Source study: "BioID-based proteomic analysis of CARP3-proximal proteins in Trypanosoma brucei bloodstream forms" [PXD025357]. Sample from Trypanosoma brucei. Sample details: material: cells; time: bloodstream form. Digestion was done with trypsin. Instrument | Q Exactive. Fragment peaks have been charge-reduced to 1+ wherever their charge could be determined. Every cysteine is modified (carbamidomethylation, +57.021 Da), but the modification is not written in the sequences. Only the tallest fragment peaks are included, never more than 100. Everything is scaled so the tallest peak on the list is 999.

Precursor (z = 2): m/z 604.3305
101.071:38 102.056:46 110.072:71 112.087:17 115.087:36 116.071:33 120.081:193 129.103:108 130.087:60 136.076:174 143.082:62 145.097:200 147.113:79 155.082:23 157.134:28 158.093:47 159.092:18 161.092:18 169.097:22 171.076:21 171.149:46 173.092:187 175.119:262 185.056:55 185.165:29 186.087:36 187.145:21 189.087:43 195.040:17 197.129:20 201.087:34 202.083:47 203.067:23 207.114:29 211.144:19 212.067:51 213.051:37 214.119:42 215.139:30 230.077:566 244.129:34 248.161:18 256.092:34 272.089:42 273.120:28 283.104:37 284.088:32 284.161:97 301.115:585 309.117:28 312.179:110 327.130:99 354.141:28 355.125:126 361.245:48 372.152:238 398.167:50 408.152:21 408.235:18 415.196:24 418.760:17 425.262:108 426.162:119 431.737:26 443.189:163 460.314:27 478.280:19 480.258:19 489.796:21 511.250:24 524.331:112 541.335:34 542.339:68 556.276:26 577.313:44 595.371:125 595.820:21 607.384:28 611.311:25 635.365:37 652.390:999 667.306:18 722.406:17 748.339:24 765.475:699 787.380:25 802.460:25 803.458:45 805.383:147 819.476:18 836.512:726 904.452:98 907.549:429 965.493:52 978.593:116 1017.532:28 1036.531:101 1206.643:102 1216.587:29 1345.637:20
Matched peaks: y(6) 652.390 | y(8) 836.512 | y(7) 765.475 | b(3) 301.115 | b(2) 230.077 | y(9) 907.549 | y(1) 175.119 | b(4) 372.152 | b(5) 443.189 | b(4)-17 355.125 | y(5) 595.371 | b(5)-17 426.162 | y(10) 978.593 | y(4) 524.331 | y(2) 312.179 | y(3) 425.262 | imm. H 110.072 | int(AA) 143.082 | b(2)-18 212.067 | a(2) 202.083 | y(1)-17 158.093 | int(AAA) 214.119 | y(6)-17 635.365 | b(3)-18 283.104 | b(2)-17 213.051 | int(AA-28) 115.087 | int(NA) 186.087 | b(3)-17 284.088 | a(3) 273.120 | b(4)-18 354.141 | b(6) 556.276 | a(5) 415.196 | parent-17^2+ 595.820 | y(10)^2+ 489.796 | y(3)-17 408.235 | b(8)-17 667.306 | y(8)^2+ 418.760 | imm. R-17 112.087
Suggested sequence: DNAAALGAVLHR
How sure: 0.99
Mods: none | Error: -0.4 ppm | Source protein: Uncharacterized protein (Tb10.61.2210, Q388F2) | Neutral mass: 1206.646 Da